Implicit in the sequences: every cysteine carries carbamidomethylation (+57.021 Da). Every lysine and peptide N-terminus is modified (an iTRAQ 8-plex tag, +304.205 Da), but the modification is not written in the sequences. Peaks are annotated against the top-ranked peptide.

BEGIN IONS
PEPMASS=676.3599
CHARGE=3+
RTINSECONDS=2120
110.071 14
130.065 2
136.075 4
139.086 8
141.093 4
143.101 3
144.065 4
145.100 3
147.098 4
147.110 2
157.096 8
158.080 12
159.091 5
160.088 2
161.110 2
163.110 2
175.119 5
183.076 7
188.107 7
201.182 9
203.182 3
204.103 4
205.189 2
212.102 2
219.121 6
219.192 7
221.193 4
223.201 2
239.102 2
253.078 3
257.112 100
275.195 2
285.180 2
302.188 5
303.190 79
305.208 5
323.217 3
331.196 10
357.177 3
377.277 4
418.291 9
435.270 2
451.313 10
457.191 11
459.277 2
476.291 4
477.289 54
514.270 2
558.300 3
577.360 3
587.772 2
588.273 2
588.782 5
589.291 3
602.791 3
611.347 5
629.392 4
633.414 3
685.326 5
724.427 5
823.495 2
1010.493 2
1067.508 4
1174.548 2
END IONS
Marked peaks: 110.071 = imm H, 136.075 = imm Y, 451.313 = y1, 558.300 = y7-NH3²⁺, 602.791 = b8²⁺, 611.347 = y2, 685.326 = b3, 724.427 = y3, 823.495 = y4, 1010.493 = b6, 1067.508 = b7
Proposed sequence: GCYPLDGHVLCK (probable)
Elemental formula: C75[13C]14H143N23[15N]2O24S2 | Error: -0.5 ppm | Explained intensity: 11% | Bond coverage: 7 of 11 | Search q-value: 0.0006 | Protein match: LIM zinc-binding domain-containing protein (C7M84_015033, A0A423SRT5) | Protein positions: 258-269 | Precursor neutral mass: 2026.058 Da

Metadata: The sample derives from Penaeus vannamei. Peptides were produced with trypsin as the protease. Data were collected on Q Exactive HF.